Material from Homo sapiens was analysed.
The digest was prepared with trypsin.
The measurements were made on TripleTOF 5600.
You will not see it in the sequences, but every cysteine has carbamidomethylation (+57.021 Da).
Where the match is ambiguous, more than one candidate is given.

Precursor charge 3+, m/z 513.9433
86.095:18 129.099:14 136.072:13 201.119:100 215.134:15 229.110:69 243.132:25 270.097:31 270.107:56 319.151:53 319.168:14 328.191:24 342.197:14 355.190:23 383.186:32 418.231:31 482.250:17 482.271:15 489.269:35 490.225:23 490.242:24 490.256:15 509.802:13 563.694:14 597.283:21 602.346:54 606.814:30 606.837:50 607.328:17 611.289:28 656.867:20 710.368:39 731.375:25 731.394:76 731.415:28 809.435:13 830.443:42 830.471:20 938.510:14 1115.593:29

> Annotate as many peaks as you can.
319.168 [y3], 418.231 [y4], 489.269 [y5], 602.346 [y6], 731.394 [y7], 830.471 [y8], 1115.593 [y11], 606.837 [y12 2+], 328.191 [b3], 597.283 [b6], 710.368 [b7], 809.435 [b8], 270.107 [int(PGD)], 86.095 [immonium L/I]

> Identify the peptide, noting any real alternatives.
DIVPGDIVEIAVGDK
P(correct): 0.99

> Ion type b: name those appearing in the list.
b3, b6, b7 and b8.